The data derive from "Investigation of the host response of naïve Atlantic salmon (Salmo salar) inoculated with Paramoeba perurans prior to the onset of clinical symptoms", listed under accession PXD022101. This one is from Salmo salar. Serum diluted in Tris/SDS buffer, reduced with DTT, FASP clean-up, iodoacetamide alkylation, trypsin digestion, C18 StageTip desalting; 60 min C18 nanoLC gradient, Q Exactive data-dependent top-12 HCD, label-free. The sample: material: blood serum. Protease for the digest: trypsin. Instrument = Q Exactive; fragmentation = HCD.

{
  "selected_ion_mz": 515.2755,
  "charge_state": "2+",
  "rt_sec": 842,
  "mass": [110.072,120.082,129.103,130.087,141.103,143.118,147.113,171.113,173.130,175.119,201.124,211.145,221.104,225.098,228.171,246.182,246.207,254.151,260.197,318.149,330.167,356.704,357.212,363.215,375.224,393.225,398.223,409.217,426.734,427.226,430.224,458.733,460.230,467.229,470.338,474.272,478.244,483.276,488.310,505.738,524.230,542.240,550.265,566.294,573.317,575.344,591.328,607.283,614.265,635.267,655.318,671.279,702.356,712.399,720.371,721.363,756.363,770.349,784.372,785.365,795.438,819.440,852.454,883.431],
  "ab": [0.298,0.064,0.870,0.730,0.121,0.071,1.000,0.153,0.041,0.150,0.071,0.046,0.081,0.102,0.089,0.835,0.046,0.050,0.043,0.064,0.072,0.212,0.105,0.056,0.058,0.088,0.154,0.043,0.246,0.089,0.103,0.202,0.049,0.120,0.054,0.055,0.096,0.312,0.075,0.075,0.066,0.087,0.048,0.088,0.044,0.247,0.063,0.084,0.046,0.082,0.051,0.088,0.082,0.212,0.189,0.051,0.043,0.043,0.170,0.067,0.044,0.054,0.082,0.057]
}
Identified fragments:
147.113 y1
129.103 y1-18
246.182 y2
130.087 y1-17
483.276 p-64^2+
110.072 immonium H
575.344 y5
426.734 y8-64^2+
712.399 y6
356.704 y6^2+
458.733 y8^2+
720.371 b7-64
784.372 b7
398.223 y7-64^2+
171.113 b2
467.229 internal-HSIE
357.212 y3-18
430.224 y7^2+
225.098 internal-HS
478.244 b5-64
228.171 y2-18
542.240 b5
852.454 y8-64
488.310 y4
330.167 internal-SIE
143.118 a2
201.124 internal-SI
524.230 b5-18
318.149 b3
591.328 b6-64
375.224 y3
883.431 b8
819.440 b8-64
655.318 b6
254.151 b3-64
795.438 y7-64
173.130 internal-SI-28
ID: LGM[Oxidation]HSIEVK, 99%
Modifications: oxidation on M3
Molecular formula: C44H76N12O14S
Precursor error: +3.9 ppm
Bond coverage: 8 of 8
Neutral mass: 1028.536 Da
Order not fixed by the main ion series: none